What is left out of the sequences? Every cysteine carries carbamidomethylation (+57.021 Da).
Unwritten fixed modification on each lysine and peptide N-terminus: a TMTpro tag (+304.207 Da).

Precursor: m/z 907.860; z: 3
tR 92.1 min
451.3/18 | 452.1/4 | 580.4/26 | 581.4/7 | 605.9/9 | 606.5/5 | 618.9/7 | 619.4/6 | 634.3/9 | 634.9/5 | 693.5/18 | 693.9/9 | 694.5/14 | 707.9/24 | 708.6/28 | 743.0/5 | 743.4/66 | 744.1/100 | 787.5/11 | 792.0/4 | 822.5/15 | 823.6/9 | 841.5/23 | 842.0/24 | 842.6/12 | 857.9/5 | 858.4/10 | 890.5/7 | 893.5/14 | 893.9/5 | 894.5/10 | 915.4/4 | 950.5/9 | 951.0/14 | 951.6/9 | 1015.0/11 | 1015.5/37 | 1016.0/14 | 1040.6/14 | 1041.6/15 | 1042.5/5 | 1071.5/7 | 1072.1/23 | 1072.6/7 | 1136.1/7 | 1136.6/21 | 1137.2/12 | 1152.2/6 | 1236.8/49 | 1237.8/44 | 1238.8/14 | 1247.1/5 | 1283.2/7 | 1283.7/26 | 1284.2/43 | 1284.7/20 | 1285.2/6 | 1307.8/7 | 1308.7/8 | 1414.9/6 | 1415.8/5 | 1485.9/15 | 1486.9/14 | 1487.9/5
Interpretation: DKVSTAGFAPVFAELEK
Probability: 0.99
Alternatives: n/a
Molecular formula: C107[13C]21H204N22[15N]6O35 | Monoisotopic mass: 2720.5571 Da | Backbone bonds with an ion: 12 of 16 | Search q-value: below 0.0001 | From protein: Xylose isomerase-like TIM barrel domain-containing protein (KY5_6940, A0A291QK58) | Neutral mass: 2720.558 Da | Order not shown by the fragments: K2-V3, S4-A6, P10-V11
Marked peaks: y1 at 451.3, y2 at 580.4, y2 13C at 581.4, b6(2+) at 605.9, y8(2+) at 618.9, b7(2+) at 634.3, y3 at 693.5, b8(2+) at 707.9, b9(2+) at 743.4, y4 at 822.5, y4 13C at 823.6, b11(2+) at 841.5, y5 at 893.5, b13(2+) at 951.0, b3 at 951.6, b14(2+) at 1015.5, y6 at 1040.6, b15(2+) at 1072.1, b16(2+) at 1136.6, y16(2+) at 1152.2, y8 at 1236.8, y8 13C at 1237.8, y9 at 1307.8, b8 at 1414.9, b8 13C at 1415.8, b9 at 1485.9, b9 13C at 1486.9

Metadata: Source species: Streptomyces formicae. Sample conditions: material: whole-cell biomass; medium: SFM agar; time: 5 days growth. The protease here was trypsin. Measured on Orbitrap Eclipse (CID). Fragment m/z values are accurate only to about 0.5.